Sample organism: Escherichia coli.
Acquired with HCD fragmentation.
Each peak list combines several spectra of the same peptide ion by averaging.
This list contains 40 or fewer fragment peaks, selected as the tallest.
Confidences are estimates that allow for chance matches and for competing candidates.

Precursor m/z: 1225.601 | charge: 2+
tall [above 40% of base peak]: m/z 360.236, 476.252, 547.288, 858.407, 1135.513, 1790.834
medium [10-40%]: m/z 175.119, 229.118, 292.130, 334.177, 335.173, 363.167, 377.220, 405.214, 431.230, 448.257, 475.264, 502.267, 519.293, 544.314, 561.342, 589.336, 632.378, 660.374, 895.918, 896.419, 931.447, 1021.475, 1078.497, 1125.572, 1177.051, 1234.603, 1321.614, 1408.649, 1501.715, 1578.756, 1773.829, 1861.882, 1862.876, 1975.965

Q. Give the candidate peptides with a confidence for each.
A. AGYIALAPDGLSSVGGYPGNDDKGR (99%)

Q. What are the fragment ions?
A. {"y18": 1790.834, "b5": 476.252, "y8": 858.407, "y3": 360.236, "y11": 1135.513, "y16": 1578.756, "b3": 292.130, "y19 iso1": 1862.876, "b4": 405.214, "b6": 589.336, "a5": 448.257, "y19": 1861.882, "y14": 1408.649, "y18(2+) iso1": 896.419, "y4": 475.264, "b7": 660.374, "a6": 561.342, "y1": 175.119, "y18(2+)": 895.918, "a4": 377.220, "y13": 1321.614, "y10": 1078.497, "y19(2+)": 931.447, "y18-NH3": 1773.829, "GYI internal": 334.177, "y9": 1021.475, "a7": 632.378, "b21": 1975.965}

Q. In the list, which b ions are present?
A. b3, b4, b5, b6, b7 and b21.

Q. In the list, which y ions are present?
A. y1, y3, y4, y8, y9, y10, y11, y13, y14, y16, y18 and y19.

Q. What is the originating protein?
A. Putative hydrolase fragment YghX (yghX, Q7DFU6), residues 83 to 107.

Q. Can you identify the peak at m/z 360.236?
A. The peak at m/z 360.236 belongs to y3, i.e. the last 3 residues (KGR), charge 1+.